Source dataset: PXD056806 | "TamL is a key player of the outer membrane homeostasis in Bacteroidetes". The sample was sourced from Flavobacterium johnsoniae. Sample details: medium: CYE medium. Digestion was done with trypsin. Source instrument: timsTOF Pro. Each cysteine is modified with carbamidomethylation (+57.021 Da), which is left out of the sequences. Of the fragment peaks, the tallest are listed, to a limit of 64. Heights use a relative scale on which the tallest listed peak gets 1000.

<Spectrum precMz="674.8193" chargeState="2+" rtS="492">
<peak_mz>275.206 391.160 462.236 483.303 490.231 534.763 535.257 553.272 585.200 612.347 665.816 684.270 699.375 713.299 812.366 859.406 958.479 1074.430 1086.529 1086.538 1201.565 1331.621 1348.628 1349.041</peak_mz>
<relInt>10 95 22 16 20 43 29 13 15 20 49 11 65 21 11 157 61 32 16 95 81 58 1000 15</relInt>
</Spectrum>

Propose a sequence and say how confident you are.
FDQVCSEAHKK (very high)

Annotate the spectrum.
y2	275.206
b3	391.160
a4	462.236
y4	483.303
b4	490.231
y9-H2O^2	534.763
y9-NH3^2	535.257
y5	612.347
p-H2O^2	665.816
y6	699.375
y7	859.406
y8	958.479
b9	1074.430
y9	1086.538
y10	1201.565
p	1348.628

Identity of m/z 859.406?
m/z 859.406 corresponds to y7, i.e. the last 7 residues (CSEAHKK), charge 1+.